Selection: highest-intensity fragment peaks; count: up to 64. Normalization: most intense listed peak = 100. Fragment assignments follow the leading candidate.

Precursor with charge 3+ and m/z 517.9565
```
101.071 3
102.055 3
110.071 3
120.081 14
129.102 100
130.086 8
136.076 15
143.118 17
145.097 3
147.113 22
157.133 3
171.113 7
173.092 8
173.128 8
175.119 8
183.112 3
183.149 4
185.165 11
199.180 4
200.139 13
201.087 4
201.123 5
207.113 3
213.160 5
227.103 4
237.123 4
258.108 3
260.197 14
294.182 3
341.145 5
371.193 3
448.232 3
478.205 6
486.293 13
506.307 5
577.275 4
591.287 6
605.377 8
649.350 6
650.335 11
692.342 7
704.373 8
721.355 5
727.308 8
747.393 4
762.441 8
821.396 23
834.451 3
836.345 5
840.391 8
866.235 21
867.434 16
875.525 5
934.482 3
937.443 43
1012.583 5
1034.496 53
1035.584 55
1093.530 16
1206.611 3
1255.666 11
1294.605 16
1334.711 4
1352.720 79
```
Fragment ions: Imm-E = 102.055, Imm-H = 110.071, y1-H2O = 129.102, y1-NH3 = 130.086, Imm-Y = 136.076, y1 = 147.113, b2-NH3 = 183.112, b2 = 200.139, y2 = 260.197, int. PGAD = 341.145, int. PGADH = 478.205, y4 = 486.293, int. PGADHL = 591.287, y5 = 649.350, y6 = 762.441, y7 = 875.525, y8 = 1012.583, y11 = 1255.666, y12-H2O = 1334.711, y12 = 1352.720
Possible sequences:
1. AKPGADHLLYPEIK, very strong, 99%
Modified residues: none
Molecular formula: C72H114N18O20
Monoisotopic mass: 1550.8457 Da
Error: +1.3 ppm
Bonds covered: 9 of 13
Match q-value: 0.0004
Order taken from the database: A1-K2, G4-D6, P11-E12

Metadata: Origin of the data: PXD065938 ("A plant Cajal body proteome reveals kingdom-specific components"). Organism: Nicotiana benthamiana. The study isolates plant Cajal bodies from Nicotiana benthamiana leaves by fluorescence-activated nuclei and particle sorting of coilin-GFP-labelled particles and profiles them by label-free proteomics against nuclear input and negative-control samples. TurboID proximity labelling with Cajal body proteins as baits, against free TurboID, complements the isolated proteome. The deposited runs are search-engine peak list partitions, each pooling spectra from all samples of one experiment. Conditions of this sample: material: leaf nuclear fractions and isolated Cajal bodies; extract: fluorescence-activated sorted nuclei and particles, crosslink reversed; method: label-free, Orbitrap Exploris 480, top20 HCD; pooled peak list. Digestion: trypsin. Peaks come from MaxQuant's processed lists, in which most multiply charged fragments are given as 1+.